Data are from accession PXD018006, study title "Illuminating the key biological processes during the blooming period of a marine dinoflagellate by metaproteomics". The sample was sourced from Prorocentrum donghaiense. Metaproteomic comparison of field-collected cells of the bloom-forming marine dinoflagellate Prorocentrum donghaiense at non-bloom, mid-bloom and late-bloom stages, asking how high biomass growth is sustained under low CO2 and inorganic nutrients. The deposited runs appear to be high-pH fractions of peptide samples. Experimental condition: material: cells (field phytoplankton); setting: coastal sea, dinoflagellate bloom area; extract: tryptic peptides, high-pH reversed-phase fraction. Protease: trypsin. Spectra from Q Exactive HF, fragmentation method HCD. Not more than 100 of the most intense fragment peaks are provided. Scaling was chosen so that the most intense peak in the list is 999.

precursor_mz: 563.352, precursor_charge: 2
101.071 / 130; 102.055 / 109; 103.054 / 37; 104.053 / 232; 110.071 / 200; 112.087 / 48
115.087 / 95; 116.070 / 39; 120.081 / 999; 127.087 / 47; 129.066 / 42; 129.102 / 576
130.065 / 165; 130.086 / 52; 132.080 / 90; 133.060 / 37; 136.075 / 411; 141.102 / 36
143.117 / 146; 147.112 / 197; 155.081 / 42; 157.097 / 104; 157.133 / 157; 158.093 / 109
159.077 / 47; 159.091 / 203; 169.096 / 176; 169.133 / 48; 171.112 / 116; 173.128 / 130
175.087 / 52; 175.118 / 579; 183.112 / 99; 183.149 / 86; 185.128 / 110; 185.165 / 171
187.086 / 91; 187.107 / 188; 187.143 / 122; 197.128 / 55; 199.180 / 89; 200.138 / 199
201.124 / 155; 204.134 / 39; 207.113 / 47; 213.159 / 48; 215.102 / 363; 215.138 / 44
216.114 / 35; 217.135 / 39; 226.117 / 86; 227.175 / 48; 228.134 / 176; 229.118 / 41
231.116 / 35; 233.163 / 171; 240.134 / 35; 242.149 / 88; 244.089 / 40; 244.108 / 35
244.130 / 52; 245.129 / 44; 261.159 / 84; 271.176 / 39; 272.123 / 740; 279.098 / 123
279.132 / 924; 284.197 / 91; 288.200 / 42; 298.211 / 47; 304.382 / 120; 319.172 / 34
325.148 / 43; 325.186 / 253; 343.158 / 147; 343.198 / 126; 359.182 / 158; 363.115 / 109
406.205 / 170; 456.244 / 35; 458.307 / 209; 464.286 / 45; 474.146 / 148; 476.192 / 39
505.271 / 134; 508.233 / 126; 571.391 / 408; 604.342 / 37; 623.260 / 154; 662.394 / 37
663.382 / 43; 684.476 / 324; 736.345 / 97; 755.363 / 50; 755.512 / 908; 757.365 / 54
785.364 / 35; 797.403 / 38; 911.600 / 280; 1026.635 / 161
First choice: VDGVAILAVLR, near certain, 99%
Formula: C51H92N14O14
Calculated monoisotopic mass: 1124.6917 Da
Matched intensity: 33%
Cleavages seen: 9 of 10
Protein match: Nudix hydrolase domain-containing protein (PCOR1329_LOCUS66164, A0ABN9WCT6)
Position in protein: 55-65
Neutral mass: 1124.689 Da
Order taken from the database: A8-V9
Peak labels:
755.512  y7
272.123  b3
175.118  y1
571.391  y5
215.102  b2
684.476  y6
911.600  y9
458.307  y4
187.107  a2
228.134  int. GVA
1026.635  y10
343.158  int. DGVA
158.093  y1-NH3
284.197  int. VAI
244.130  a3
112.087  Imm-R-NH3
298.211  int. AIL
288.200  y2
271.176  y2-NH3